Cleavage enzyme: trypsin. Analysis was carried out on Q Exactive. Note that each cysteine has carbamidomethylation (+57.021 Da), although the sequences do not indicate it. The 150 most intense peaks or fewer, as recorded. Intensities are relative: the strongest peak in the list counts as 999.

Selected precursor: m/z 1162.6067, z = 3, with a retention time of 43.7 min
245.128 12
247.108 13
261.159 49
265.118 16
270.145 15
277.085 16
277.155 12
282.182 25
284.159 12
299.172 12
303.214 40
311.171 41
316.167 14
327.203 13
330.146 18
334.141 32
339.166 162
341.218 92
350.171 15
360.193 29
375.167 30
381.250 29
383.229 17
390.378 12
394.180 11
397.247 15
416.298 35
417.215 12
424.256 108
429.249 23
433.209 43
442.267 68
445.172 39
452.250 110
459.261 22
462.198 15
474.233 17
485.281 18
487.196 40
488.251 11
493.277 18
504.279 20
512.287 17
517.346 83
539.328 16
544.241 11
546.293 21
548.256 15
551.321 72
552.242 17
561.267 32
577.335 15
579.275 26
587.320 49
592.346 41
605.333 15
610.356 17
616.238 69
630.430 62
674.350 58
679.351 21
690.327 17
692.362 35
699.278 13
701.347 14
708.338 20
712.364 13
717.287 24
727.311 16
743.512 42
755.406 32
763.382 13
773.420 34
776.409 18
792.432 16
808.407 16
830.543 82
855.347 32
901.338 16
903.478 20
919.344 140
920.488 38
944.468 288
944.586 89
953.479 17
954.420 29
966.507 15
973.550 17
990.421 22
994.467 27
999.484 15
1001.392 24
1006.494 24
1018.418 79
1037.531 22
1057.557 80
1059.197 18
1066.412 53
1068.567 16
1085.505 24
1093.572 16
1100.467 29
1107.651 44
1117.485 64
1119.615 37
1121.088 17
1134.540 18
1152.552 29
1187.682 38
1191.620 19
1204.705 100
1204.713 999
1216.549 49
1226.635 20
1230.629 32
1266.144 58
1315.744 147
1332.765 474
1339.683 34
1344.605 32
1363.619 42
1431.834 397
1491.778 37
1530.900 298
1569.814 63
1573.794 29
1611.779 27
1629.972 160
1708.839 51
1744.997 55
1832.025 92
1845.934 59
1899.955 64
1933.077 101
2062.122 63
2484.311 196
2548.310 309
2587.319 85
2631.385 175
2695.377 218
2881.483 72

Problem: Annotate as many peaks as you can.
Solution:
303.214: y2 +KR
416.298: y3 +L
517.346: y4 +T
630.430: y5 +L
743.512: y6 +L
830.543: y7 +S
944.586: y8 +N
1107.651: y9 +Y
1204.705: y10 +P
1332.765: y11 +Q
1431.834: y12 +V
1530.900: y13 +V
1629.972: y14 +V
1744.997: y15 +D
1832.025: y16 +S
1933.077: y17 +T
2062.122: y18 +E
2548.310: y22
2695.377: y23 +F
2881.483: y25 +SV
341.218: b3 +LVQ
442.267: b4 +T
605.333: b5 +Y
692.362: b6 +S
1187.682: y10-NH3
1315.744: y11-NH3
2484.311: y22-CH4SO
1266.144: y22-NH3^2
2631.385: y23-CH4SO
1339.683: y23-NH3^2
424.256: b4-H2O
587.320: b5-H2O
674.350: b6-H2O
773.420: b7-H2O
920.488: b8-H2O
577.335: a5
245.128: int(FP)
247.108: int(TY-H2O)
265.118: int(TY)
277.085: int(M(ox)E)
327.203: int(VVQ)
350.171: int(YSV)
375.167: int(PYN)
462.198: int(PYNS)
487.196: int(PNQM(ox))
488.251: int(VQPY)
616.238: int(PNQM(ox)E)
717.287: int(PNQM(ox)ET)

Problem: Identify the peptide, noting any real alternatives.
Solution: LVQTYSVFPNQM(ox)ETSDVVVQPYNSLLTLKR
Confidence in the match: 99%
Close rivals: none close

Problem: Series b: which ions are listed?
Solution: b3, b4, b5 and b6.

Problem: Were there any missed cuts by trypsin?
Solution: The sequence shows 1: after K29.

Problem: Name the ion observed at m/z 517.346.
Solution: That peak, m/z 517.346, is y4: the last 4 residues (TLKR), charge 1+.

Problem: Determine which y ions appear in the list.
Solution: y2, y3, y4, y5, y6, y7, y8, y9, y10, y11, y12, y13, y14, y15, y16, y17, y18, y22, y23 and y25.